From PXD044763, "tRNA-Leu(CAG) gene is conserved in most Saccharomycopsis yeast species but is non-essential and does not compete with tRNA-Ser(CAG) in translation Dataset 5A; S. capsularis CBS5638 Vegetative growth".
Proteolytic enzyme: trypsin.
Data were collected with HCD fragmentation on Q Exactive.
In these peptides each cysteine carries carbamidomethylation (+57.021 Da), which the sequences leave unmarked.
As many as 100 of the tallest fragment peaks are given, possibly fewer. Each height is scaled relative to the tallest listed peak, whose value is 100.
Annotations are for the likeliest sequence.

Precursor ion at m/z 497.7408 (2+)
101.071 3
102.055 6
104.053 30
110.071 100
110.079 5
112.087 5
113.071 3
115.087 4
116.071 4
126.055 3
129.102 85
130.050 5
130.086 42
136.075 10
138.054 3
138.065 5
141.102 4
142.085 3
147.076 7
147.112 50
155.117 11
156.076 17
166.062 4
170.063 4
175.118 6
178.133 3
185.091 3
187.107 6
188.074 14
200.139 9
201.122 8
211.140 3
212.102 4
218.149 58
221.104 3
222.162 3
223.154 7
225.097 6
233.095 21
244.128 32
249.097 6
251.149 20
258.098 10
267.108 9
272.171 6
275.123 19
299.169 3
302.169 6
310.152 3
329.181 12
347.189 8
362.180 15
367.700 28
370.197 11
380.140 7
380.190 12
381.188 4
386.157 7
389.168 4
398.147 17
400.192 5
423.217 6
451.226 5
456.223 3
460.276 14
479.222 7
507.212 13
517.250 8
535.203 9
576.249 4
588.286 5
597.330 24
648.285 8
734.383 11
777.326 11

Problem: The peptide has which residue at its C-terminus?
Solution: Lysine, symbol K.

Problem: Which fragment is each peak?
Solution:
mz,ion
147.112,y1 +K
218.149,y2 +A
347.189,y3 +E
460.276,y4 +L
597.330,y5 +H
299.169,y5^2+
734.383,y6 +H
367.700,y6^2+
398.147,b3 +MEH
535.203,b4 +H
648.285,b5 +L
777.326,b6 +E
389.168,b6^2+
129.102,y1-18
130.086,y1-17
200.139,y2-18
201.122,y2-17
329.181,y3-18
423.217,y7-18^2+
380.140,b3-18
233.095,a2
507.212,a4
223.154,int. HL-28
249.097,int. EH-18
251.149,int. HL
267.108,int. EH
275.123,int. HH
362.180,int. HLE-18
380.190,int. HLE
451.226,int. HLEA
517.250,int. EHHL
102.055,Imm-E
104.053,Imm-M
110.071,Imm-H

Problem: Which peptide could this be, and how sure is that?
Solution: MEHHLEAK, probability 99%

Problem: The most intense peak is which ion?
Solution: The peak at m/z 110.071 comes from Imm-H, that is, the immonium ion of histidine.

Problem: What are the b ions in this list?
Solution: b3, b4, b5 and b6.

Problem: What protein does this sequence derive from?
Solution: Malate synthase (DASC09_033180, A0AAV5QMI8, Saccharomycopsis crataegensis), residues 224 to 231.

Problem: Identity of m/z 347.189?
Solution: The ion y3 gives the peak at m/z 347.189; it corresponds to the last 3 residues (EAK), charge 1+.